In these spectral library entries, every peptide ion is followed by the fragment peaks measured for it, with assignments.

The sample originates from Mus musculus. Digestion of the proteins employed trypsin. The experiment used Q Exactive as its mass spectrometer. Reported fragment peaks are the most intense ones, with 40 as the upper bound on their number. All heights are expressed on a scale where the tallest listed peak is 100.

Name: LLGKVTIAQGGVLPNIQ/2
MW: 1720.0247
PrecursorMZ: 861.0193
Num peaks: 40
147.0764 6 y1
212.1031 34 internal-PN
260.1607 17 y2
325.1869 42 internal-LPN
454.2294 17 y4-17
471.2567 97 y4
493.3489 9 b5-18
499.3259 7
511.3630 18 b5
555.3546 7
584.3401 19 y5
594.3992 9 b6-18
612.4084 21 b6
683.4455 7
697.4865 8
707.4817 19 b7-18
722.4250 7
725.4947 37 b7
796.5310 22 b8
811.4855 9
854.4846 7
906.5607 10
911.5329 16
924.5814 28 b9
936.5807 6
981.6014 9 b10
985.5311 7
1006.5923 13
1020.6128 8 b11-18
1024.6127 34
1038.6284 58 b11
1109.7040 16 a12
1119.6855 26 b12-18
1137.7000 100 b12
1205.7512 9
1222.7981 17
1232.7748 29 b13-18
1250.7856 100 b13
1268.6460 13
1461.8474 18
Reliability: confident

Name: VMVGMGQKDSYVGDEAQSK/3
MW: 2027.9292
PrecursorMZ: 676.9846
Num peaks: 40
155.1178 9
203.1212 17 a2
231.1162 11 b2
345.1760 5 y3-17
433.2410 11 y4
544.2748 6 y5-18
562.2836 18 y5
663.8143 9 y12^2+
704.3047 6
716.3274 14 y7-18
734.3314 100 y7
756.3535 15 y14^2+
773.4163 18
778.3752 5
803.3669 9
821.8751 10 y15^2+
833.3998 45 y8
839.3728 5
850.3817 40
850.3847 6 y16^2+
867.3636 13
891.4064 6 y17-17^2+
899.9168 36 y17^2+
938.4355 7
948.4246 11
965.4325 8 y18^2+
966.4376 33
996.4654 22 y9
1015.4704 13 b10-18
1033.4794 18 b10
1065.4993 19
1083.4976 31 y10
1180.5082 12 y11-18
1196.5450 13 b11
1198.5225 60 y11
1237.5577 11
1326.6206 36 y12
1338.5632 7
1437.6370 14
1511.6787 5
Reliability: confident

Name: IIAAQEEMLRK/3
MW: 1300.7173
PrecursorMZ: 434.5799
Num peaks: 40
110.0721 7
129.1024 28 y1-18
157.0976 8
175.1195 11
199.1806 13 a2
284.1715 11
352.1798 9
355.2079 11
404.2250 13
417.2467 7
458.2388 10 y7-18^2+
458.7341 25 y7-17^2+
468.2944 13
494.2711 8
496.2336 7
502.7662 13 y8^2+
537.3077 10
538.2769 9 y9^2+
539.3322 33
547.3491 8 y4
565.3104 12
572.3331 17
577.3073 10
590.3063 18
595.3150 10
606.2982 15
640.3788 47
676.3783 40 y5
687.3615 12
693.3999 30
703.3514 13
711.4151 100
719.3593 8
805.4232 77 y6
850.4075 8
916.4591 23 y7-17
933.4804 36 y7
947.4591 8
1004.5197 29 y8
1075.5646 11 y9
Reliability: confident

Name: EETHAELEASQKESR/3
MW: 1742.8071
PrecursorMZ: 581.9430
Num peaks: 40
129.1022 16
147.0924 3
175.1184 7 y1
209.1039 3 internal-HA
231.0976 4 a2
239.1137 5 internal-TH
240.1350 5
241.0819 2 b2-18
259.0908 3 b2
262.1504 22 y2
334.5055 3
341.1709 6
367.6942 8 y6^2+
391.1938 23 y3
421.1880 7
439.2255 36
462.2313 9 y12^3+
483.7833 33
484.2209 31
497.1963 12 b4
519.2900 73 y4
522.7253 38
523.7068 4
541.2498 9
550.2272 36 b5-18
552.5784 10
576.2796 13
588.8048 20 y10^2+
624.3163 67 y11^2+
647.3475 16 y5
679.2706 56 b6-18
692.8454 24 y12^2+
697.2820 25 b6
734.3757 89 y6
792.3623 33 b7-18
805.4089 100 y7
934.4578 82 y8
939.4098 41 b8
1047.5551 58 y9
1247.6133 40 y11
Reliability: confident

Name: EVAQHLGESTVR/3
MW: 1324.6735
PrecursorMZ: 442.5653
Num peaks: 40
110.0713 5 imm H
129.1022 3
155.1001 2
175.1189 4 y1
183.1127 17
193.0972 2
201.1233 7 a2
221.1043 2
223.1553 4 internal-HL-28
248.1136 2
249.0980 8
251.1499 4 internal-HL
274.1873 3 y2
302.1250 2
319.1508 3
337.1614 11 internal-AQH
362.1834 2
375.2354 7 y3
379.2078 2 internal-QHL
422.2508 2
440.7343 3 y8-18^2+
449.7402 32 y8^2+
462.2665 25 y4
496.2480 3
504.7611 15 y9-18^2+
505.2528 4 y9-17^2+
519.2665 3
531.7702 8
547.2629 9 b5-18
549.2939 9
573.2961 4 y5-18
591.3075 11 y5
630.3188 11 y6-18
648.3297 100 y6
716.4745 3
717.3660 6 b7-18
743.4041 5 y7-18
761.4143 92 y7
771.3952 2
898.4720 52 y8
Reliability: confident